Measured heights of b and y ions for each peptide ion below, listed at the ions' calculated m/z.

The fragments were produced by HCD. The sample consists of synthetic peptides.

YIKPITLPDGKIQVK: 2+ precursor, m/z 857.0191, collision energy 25
147.113	5	y1
277.155	9	b2
405.250	11	b3
502.302	4	b4
615.386	6	b5
654.898	30	y12++
672.440	8	y6
718.945	59	y13++
734.432	5	b13++
783.966	8	b14++
829.518	12	b7
884.520	31	y8
997.604	7	y9
1098.652	8	y10
1308.789	100	y12

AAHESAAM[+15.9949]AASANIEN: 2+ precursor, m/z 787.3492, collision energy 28
133.061	11	y1
262.103	36	y2
280.140	6	b3
375.187	14	y3
393.166	6	b8++
409.183	9	b4
428.685	22	b9++
464.203	32	b10++
489.230	7	y4
496.215	7	b5
507.719	27	b11++
543.238	10	b12++
560.267	4	y5
567.252	12	b6
600.259	56	b13++
638.289	18	b7
647.299	8	y6
656.801	100	b14++
718.337	4	y7
721.322	13	b15++
785.325	28	b8
789.374	3	y8
856.362	30	b9
927.399	61	b10
936.409	1	y9
1007.446	1	y10
1014.431	18	b11
1085.468	16	b12
1199.511	44	b13
1294.558	2	y13
1312.595	32	b14
1441.638	2	b15

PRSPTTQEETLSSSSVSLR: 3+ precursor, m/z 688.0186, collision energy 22
175.119	10	y1
254.161	4	b2
270.150	4	b5++
375.235	6	y3
411.719	5	y8++
449.225	8	b8++
468.261	4	y9++
474.303	8	y4
513.746	24	b9++
518.785	9	y10++
561.336	29	y5
564.270	47	b10++
620.812	34	b11++
640.341	5	b6
648.367	35	y6
664.328	41	b12++
707.844	8	b13++
735.400	45	y7
751.360	9	b14++
768.400	13	b7
794.876	6	b15++
822.432	100	y8
897.442	5	b8
935.516	20	y9
1026.485	10	b9
1036.563	19	y10
1127.533	8	b10
1240.617	5	b11

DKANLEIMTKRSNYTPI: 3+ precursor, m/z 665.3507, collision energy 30
229.155	100	y2
244.129	6	b2
315.166	3	b3
330.202	4	y3
429.209	3	b4
542.293	3	b5
607.309	3	y5
650.856	1	b11++
662.358	2	y11++
671.336	7	b6
751.393	3	b13++
783.421	2	y13++
784.420	6	b7
832.925	7	b14++
840.443	4	y14++
875.961	15	y15++
883.449	48	b15++

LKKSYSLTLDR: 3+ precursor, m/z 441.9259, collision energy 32
175.119	31	y1
202.119	1	y3++
242.186	3	b2
252.642	5	y4++
290.146	19	y2
310.692	1	b5++
354.208	2	b6++
370.281	1	b3
403.230	47	y3
410.750	1	b7++
457.313	2	b4
504.278	100	y4
541.796	6	y9++
605.843	8	y10++
617.362	20	y5
620.377	3	b5
704.394	11	y6
707.409	13	b6
820.493	2	b7
867.457	4	y7
921.540	1	b8
954.489	13	y8
1082.584	2	y9

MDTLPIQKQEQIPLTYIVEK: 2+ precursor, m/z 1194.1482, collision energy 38
147.113	27	y1
247.075	60	b2
276.155	34	y2
348.122	100	b3
375.224	37	y3
461.206	11	b4
488.308	25	y4
558.259	14	b5
651.371	20	y5
656.832	11	b11++
752.419	16	y6
927.497	5	b8
962.556	76	y8
1055.555	11	b9
1075.640	6	y9
1184.598	5	b10
1312.657	15	b11
1332.741	11	y11
1425.741	15	b12